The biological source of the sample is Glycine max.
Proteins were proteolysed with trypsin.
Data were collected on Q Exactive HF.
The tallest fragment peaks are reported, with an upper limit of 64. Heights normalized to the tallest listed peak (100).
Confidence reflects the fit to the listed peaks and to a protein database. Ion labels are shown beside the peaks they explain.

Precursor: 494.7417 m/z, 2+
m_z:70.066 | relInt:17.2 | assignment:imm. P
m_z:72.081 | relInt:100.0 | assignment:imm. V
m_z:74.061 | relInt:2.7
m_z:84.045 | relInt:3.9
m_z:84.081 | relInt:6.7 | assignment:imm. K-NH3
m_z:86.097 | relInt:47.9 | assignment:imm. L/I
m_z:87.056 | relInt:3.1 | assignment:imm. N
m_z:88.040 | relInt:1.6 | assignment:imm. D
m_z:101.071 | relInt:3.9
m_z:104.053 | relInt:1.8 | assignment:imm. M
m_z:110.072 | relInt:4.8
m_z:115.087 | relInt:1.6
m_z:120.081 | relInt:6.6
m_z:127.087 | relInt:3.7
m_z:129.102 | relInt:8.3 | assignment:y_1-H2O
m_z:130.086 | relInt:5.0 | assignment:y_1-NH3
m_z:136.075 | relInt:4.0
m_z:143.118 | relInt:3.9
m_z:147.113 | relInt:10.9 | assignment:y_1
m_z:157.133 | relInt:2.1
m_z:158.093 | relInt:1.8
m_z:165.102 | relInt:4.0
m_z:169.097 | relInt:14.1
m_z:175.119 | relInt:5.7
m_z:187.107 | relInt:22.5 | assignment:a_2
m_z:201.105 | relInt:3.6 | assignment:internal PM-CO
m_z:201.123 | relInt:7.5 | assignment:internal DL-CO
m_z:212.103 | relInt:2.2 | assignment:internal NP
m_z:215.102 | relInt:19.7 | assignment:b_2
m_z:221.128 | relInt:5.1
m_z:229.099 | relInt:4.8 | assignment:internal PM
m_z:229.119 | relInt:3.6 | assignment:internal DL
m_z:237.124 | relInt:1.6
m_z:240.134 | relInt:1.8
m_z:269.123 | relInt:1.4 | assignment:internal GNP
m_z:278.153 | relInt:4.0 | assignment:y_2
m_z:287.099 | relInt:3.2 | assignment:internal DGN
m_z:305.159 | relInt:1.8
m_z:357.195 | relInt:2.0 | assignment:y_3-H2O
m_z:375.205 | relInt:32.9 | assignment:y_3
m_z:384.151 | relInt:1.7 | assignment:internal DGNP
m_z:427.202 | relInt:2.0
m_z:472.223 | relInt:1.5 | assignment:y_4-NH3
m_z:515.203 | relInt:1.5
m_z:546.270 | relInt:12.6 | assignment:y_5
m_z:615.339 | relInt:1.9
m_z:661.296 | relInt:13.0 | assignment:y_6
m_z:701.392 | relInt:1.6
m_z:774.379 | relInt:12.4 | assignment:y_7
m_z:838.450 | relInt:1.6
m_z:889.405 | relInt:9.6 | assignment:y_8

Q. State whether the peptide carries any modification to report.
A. No modifications to list.

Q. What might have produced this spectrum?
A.
1) VDLDGNPMK (99%)

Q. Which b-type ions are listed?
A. b2.

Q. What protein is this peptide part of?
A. NAD-dependent epimerase/dehydratase domain-containing protein (GLYMA_12G084100, A0A0R0H2Q4), residues 4 to 12.

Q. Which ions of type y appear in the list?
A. y1, y2, y3, y5, y6, y7 and y8.